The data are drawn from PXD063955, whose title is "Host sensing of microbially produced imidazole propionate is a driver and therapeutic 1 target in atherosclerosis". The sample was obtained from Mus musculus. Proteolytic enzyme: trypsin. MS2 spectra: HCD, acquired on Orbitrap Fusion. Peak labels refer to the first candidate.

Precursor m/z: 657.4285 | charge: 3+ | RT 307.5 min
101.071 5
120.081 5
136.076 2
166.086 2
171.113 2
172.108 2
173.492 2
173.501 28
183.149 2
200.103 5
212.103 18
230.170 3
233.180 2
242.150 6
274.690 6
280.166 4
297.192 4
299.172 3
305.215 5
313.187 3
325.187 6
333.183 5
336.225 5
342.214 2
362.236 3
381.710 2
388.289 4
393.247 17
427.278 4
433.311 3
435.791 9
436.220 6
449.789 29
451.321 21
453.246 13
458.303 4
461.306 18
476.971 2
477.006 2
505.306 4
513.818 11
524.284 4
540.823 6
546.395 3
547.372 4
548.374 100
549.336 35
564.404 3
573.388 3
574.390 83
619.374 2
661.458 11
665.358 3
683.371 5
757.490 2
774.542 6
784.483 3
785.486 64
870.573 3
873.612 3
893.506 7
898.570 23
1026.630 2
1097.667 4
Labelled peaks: 451.321 = y1 +K[+304.2071] | 548.374 = y2 +P | 274.690 = y2++ | 661.458 = y3 +L | 774.542 = y4 +L | 873.612 = y5 +V | 362.236 = b1 +[+304.2071]-G | 461.306 = b2 +V | 574.390 = b3 +L | 785.486 = b5 +PN | 898.570 = b6 +I | 1026.630 = b7 +Q | 1097.667 = b8 +A | 433.311 = a2 | 546.395 = a3 | 757.490 = a5 | 870.573 = a6 | 171.113 = internal AV | 172.108 = internal QA-CO | 200.103 = internal QA | 212.103 = internal PN | 242.150 = internal IQ | 299.172 = internal QAV | 313.187 = internal IQA | 325.187 = internal LPN | 453.246 = internal PNIQ | 524.284 = internal PNIQA | 101.071 = immonium Q | 305.215 = tag ion
Possible peptides:
1. [+304.2071]-GVLPNIQAVLLPK[+304.2071] (confidence 99%)
PTMs: a TMTpro tag on the N-terminus and a TMTpro tag on K13
Formula: C80[13C]14H162N18[15N]4O22
Monoisotopic mass: 1969.2585 Da
Share of listed intensity explained: 65%
Bond coverage: 11 of 12
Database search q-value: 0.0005
Precursor neutral mass: 1969.264 Da
Order taken from the database: P4-N5